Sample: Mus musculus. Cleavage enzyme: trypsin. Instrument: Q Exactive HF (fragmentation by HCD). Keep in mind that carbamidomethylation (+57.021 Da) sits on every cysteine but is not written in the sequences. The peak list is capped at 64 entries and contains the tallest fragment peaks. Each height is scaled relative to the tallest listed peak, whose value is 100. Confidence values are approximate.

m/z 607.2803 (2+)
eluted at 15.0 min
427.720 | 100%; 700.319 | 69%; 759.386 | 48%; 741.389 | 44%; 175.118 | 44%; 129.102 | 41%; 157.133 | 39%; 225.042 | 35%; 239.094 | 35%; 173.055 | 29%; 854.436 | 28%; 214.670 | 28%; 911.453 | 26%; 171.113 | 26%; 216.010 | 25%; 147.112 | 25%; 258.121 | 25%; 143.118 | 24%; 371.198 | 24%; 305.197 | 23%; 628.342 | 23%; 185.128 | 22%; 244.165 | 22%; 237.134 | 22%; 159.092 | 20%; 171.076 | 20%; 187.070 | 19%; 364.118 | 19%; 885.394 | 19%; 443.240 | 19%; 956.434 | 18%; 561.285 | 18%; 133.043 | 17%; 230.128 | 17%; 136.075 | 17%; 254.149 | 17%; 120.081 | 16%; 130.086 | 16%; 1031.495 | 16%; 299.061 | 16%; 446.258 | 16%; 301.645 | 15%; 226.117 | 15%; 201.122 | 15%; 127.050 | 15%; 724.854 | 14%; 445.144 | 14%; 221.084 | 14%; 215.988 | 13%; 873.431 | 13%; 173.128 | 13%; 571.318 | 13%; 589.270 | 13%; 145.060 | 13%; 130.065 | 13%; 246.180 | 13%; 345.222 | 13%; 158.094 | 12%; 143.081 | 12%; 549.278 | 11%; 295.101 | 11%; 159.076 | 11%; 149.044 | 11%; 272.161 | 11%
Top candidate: WAAGQPCPGGGR (prob. 70%) / another sequence or form (prob. 30%)
Measured neutral mass: 1212.546 Da
Annotation:
| m/z | ion |
|---|---|
| 175.118 | y1 +R |
| 443.240 | y5 |
| 700.319 | y7 +PC |
| 885.394 | y9 +GQ |
| 956.434 | y10 +A |
| 258.121 | b2 +WA |
| 158.094 | y1-NH3 |
| 230.128 | a2 |
| 133.043 | C(cam) immonium |
| 159.092 | W immonium |